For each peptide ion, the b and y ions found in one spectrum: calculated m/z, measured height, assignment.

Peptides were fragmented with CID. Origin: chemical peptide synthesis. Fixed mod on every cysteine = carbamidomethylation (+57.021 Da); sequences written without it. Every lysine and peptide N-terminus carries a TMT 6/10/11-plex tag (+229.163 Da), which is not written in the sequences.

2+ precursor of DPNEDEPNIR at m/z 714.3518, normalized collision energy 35
• [345.197,48] [b1+]
• [499.299,58] [y4+]
• [542.257,1] [y9++]
• [556.293,2] [b3+]
• [628.341,88] [y5+]
• [685.335,10] [b4+]
• [743.368,7] [y6+]
• [800.362,100] [b5+]
• [872.411,2] [y7+]
• [929.405,44] [b6+]
• [1083.506,64] [y9+]
• [1140.501,5] [b8+]
• [1253.585,6] [b9+]

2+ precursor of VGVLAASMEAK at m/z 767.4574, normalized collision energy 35
• [329.239,28] [b1+]
• [376.276,100] [y1+]
• [386.260,26] [b2+]
• [397.718,2] [y5++]
• [433.236,5] [y6++]
• [447.313,46] [y2+]
• [485.328,49] [b3+]
• [525.297,2] [y8++]
• [576.355,21] [y3+]
• [598.413,62] [b4+]
• [603.342,7] [y10++]
• [669.450,62] [b5+]
• [707.396,49] [y4+]
• [740.487,54] [b6+]
• [794.428,41] [y5+]
• [827.519,31] [b7+]
• [865.465,59] [y6+]
• [936.502,52] [y7+]
• [958.559,17] [b8+]
• [1049.586,57] [y8+]
• [1087.602,37] [b9+]
• [1148.655,9] [y9+]
• [1158.639,59] [b10+]
• [1205.676,55] [y10+]

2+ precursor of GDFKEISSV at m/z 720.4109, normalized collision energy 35
• [287.192,3] [b1+]
• [402.219,46] [b2+]
• [453.776,14] [b4++]
• [518.297,100] [b5++]
• [519.805,1] [y7++]
• [549.287,4] [b3+]
• [574.839,85] [b6++]
• [618.355,55] [b7++]
• [661.871,44] [b8++]
• [891.535,5] [y6+]
• [906.545,1] [b4+]
• [1035.588,3] [b5+]
• [1038.603,44] [y7+]
• [1148.672,3] [b6+]
• [1153.630,3] [y8+]